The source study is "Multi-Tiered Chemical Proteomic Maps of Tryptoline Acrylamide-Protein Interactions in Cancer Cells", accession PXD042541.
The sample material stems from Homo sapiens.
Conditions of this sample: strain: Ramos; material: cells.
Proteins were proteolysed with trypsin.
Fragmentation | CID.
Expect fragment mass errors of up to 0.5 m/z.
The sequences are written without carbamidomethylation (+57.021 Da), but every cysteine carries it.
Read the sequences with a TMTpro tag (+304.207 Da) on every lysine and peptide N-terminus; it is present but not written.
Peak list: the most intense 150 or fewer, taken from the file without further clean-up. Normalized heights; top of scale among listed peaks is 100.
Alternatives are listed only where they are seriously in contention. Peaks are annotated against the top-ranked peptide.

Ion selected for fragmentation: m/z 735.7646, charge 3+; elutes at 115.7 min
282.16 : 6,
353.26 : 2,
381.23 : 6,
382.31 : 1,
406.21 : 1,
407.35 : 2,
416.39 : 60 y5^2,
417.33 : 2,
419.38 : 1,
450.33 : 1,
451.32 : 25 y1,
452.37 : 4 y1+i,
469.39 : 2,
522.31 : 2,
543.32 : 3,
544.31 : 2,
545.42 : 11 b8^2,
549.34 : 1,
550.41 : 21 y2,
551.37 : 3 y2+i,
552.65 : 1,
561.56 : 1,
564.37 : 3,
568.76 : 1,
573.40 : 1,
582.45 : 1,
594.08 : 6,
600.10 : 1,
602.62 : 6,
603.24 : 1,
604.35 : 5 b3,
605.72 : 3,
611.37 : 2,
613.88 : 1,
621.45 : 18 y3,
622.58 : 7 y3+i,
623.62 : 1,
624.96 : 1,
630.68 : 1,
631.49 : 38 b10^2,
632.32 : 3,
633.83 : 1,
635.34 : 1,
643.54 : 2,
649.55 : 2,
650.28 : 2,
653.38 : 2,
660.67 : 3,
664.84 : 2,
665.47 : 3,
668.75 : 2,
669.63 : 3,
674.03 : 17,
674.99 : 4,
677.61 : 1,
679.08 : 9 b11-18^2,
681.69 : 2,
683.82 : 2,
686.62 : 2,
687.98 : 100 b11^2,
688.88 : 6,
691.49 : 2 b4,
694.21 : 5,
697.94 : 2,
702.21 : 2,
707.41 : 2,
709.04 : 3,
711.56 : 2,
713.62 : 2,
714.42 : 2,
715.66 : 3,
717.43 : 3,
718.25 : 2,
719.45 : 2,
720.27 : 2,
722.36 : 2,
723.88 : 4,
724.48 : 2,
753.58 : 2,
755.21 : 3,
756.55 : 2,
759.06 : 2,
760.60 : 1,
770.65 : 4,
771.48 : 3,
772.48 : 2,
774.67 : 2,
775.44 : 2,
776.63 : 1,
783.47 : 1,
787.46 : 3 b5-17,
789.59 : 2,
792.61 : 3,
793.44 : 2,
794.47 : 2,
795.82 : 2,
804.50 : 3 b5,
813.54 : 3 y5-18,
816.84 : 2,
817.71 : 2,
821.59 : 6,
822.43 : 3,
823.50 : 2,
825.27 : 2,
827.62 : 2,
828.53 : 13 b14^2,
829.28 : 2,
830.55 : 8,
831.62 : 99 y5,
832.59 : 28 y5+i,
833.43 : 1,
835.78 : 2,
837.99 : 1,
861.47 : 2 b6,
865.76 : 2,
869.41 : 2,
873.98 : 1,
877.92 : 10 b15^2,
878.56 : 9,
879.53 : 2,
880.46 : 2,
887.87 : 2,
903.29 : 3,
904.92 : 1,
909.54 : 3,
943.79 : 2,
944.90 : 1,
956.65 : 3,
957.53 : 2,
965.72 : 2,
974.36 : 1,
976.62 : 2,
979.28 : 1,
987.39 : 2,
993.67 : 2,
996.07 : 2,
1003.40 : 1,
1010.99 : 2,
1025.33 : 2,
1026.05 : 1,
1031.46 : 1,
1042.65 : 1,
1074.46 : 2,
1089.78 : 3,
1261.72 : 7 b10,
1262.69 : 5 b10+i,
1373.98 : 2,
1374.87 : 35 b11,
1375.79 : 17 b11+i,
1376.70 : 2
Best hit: NGQSLGDLDGIPIAVK - 99%
Modifications: only the fixed ones; Calculated monoisotopic mass: 2204.2662 Da; Precursor error: +2.6 ppm; Matched intensity: 64%; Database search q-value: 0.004; Protein's organism: Homo sapiens; Measured neutral mass: 2204.272 Da